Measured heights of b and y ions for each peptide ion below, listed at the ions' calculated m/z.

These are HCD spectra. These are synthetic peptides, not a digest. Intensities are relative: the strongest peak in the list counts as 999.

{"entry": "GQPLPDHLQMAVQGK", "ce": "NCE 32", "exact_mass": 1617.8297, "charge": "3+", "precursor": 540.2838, "msms": [[147.11,100,"y1"],[186.09,507,"b2"],[204.13,211,"y2"],[216.13,2,"y4^2"],[283.14,11,"b3"],[332.19,90,"y3"],[396.22,6,"b4"],[431.26,59,"y4"],[502.30,70,"y5"],[506.27,127,"y9^2"],[563.79,43,"y10^2"],[612.31,999,"y11^2"],[633.34,83,"y6"],[644.33,2,"b12^2"],[668.86,118,"y12^2"],[708.36,29,"b13^2"],[717.38,275,"y13^2"],[745.36,11,"b7"],[761.40,115,"y7"],[874.48,79,"y8"],[986.51,1,"b9"],[1011.54,37,"y9"],[1126.57,10,"y10"],[1223.62,125,"y11"]]}

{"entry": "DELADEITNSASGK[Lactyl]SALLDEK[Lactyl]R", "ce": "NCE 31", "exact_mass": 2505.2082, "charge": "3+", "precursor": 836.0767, "msms": [[175.12,653,"y1"],[245.08,968,"b2"],[310.16,85,"y4^2"],[358.16,711,"b3"],[375.24,334,"y2"],[429.20,196,"b4"],[504.28,302,"y3"],[544.22,257,"b5"],[602.33,176,"y9^2"],[619.30,902,"y4"],[673.27,174,"b6"],[674.36,7,"y11^2"],[732.39,999,"y5"],[752.34,113,"b14^2"],[753.39,102,"y13^2"],[786.35,95,"b7"],[845.47,662,"y6"],[887.40,65,"b8"],[916.51,401,"y7"],[1003.54,498,"y8"],[1159.51,36,"b11"],[1246.54,14,"b12"],[1260.68,21,"y10"],[1347.71,222,"y11"],[1418.75,54,"y12"],[1661.75,37,"b16"]]}

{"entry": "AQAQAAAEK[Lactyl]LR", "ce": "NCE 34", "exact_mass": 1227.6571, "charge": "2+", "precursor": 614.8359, "msms": [[175.12,216,"y1"],[200.10,865,"b2"],[271.14,337,"b3"],[288.20,109,"y2"],[344.70,6,"y5^2"],[380.22,7,"y6^2"],[399.20,44,"b4"],[470.24,38,"b5"],[488.32,140,"y3"],[541.27,10,"b6"],[617.36,176,"y4"],[688.40,408,"y5"],[759.44,679,"y6"],[830.47,920,"y7"],[958.53,447,"y8"],[1029.57,999,"y9"]]}

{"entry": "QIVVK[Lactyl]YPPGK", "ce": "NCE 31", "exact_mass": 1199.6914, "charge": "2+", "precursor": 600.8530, "msms": [[147.11,999,"y1"],[204.13,117,"y2"],[242.15,237,"b2"],[301.19,235,"y3"],[320.71,32,"b5^2"],[341.22,52,"b3"],[381.21,50,"y6^2"],[398.24,936,"y4"],[440.29,12,"b4"],[499.29,494,"b8^2"],[561.30,239,"y5"],[761.42,124,"y6"],[860.49,61,"y7"],[959.56,118,"y8"]]}